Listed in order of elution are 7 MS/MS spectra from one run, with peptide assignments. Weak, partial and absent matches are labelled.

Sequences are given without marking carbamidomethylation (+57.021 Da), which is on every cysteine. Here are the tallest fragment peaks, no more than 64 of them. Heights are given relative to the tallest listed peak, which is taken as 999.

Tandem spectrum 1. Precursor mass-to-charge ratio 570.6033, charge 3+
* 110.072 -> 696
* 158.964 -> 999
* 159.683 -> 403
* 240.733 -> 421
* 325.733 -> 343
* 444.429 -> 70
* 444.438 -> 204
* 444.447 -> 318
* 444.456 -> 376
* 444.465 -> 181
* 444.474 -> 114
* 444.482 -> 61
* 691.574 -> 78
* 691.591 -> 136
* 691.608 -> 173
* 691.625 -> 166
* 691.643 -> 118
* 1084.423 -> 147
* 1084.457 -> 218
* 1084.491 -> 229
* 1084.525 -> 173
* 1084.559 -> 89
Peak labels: no assignments
Best candidate: no confident match
Precursor neutral mass: 1708.788 Da

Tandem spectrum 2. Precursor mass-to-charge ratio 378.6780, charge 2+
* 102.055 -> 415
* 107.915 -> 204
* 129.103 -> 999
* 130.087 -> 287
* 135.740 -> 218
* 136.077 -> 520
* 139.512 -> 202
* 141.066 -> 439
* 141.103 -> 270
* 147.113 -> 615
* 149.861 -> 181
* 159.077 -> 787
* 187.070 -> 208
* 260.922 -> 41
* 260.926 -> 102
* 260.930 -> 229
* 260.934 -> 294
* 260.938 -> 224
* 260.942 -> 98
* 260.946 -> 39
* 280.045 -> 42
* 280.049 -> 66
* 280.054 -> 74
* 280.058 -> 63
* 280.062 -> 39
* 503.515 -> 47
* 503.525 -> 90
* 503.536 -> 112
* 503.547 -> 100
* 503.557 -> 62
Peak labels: no assignments
Best candidate: unknown
Precursor neutral mass: 755.341 Da

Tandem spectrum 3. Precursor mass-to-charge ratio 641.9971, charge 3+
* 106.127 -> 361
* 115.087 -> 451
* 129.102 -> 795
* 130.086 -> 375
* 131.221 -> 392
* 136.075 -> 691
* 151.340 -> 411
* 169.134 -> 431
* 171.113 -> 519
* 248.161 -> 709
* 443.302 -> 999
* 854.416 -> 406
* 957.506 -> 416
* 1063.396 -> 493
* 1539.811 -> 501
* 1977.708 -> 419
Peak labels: no assignments
Best candidate: not identified
Precursor neutral mass: 1922.969 Da

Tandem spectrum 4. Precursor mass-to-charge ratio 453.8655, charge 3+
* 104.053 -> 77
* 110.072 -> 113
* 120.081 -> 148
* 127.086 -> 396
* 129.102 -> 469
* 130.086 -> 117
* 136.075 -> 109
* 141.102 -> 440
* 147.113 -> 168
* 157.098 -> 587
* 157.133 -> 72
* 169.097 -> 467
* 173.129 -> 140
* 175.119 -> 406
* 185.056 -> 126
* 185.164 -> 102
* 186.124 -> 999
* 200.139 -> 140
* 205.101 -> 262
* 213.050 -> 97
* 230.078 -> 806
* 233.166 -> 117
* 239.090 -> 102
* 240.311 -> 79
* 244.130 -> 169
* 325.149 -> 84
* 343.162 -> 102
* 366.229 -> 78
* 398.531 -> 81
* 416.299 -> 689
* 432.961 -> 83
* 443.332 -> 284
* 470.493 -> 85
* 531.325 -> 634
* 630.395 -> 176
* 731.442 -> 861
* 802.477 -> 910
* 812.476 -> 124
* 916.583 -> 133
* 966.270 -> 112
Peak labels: no assignments
Best candidate: not identified
Precursor neutral mass: 1358.575 Da
Several fragments fit a peptide of similar m/z: NVDNLATVDKLR/3 at m/z 453.25, with 175.12 y1 | 416.30 y3 | 531.33 y4 | 630.40 y5 | 731.44 y6 | 802.48 y7

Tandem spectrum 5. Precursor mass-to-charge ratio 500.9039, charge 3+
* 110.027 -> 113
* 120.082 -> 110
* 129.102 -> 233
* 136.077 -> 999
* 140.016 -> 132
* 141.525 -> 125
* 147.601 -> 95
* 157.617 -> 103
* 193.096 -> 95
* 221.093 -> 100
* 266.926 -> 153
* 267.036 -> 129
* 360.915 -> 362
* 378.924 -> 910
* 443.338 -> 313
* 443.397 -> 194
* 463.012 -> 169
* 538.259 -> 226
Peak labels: no assignments
Best candidate: none found
Precursor neutral mass: 1499.690 Da

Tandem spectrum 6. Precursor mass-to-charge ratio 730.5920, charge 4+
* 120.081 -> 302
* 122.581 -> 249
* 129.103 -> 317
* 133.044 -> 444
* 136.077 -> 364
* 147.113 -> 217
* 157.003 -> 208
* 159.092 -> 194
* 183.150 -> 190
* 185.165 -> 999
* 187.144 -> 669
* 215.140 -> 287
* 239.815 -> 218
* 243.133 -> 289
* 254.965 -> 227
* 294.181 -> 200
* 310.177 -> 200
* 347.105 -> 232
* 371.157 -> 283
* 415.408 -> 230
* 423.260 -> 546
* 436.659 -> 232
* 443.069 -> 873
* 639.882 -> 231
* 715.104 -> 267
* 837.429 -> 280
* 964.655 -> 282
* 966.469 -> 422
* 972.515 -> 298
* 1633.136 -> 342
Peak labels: no assignments
Best candidate: no reliable match
Precursor neutral mass: 2918.339 Da

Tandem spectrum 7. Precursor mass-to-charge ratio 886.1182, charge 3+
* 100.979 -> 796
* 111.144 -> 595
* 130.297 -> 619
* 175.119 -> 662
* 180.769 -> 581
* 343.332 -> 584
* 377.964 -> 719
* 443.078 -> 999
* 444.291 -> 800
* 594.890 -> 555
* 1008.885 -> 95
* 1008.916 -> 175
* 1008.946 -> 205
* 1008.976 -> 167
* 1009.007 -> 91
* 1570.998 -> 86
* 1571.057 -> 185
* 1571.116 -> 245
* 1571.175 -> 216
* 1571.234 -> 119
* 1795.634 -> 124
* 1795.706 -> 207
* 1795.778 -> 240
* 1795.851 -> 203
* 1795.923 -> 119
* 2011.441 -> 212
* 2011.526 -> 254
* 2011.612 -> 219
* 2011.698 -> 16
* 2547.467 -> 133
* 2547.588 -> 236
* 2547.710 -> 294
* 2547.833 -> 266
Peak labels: no assignments
Best candidate: no confident match
Precursor neutral mass: 2655.333 Da

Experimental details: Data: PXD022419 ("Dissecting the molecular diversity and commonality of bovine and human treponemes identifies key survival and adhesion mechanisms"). Sample conditions: material: cell pellet. The protein sample was treated with trypsin for digestion. Measured on Q Exactive.